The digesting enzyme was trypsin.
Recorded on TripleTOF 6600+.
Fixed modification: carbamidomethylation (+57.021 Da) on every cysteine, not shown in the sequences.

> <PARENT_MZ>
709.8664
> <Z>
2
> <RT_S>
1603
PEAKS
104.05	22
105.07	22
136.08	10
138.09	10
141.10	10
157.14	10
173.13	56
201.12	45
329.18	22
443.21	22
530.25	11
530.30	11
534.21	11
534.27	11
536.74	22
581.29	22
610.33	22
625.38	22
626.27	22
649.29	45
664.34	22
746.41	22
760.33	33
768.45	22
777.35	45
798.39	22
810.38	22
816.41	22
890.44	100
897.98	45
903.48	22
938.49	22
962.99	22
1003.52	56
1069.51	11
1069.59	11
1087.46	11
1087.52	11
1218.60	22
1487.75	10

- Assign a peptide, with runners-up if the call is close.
  SISQLLQDACGVK
Chance of being right: 0.99

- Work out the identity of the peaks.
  [(890.44, "y8"), (1003.52, "y9"), (173.13, "a2"), (201.12, "b2"), (649.29, "y6"), (777.35, "y7"), (760.33, "y7-NH3"), (329.18, "internal ISQ"), (938.49, "b9-H2O"), (1218.60, "y11"), (534.27, "y5")]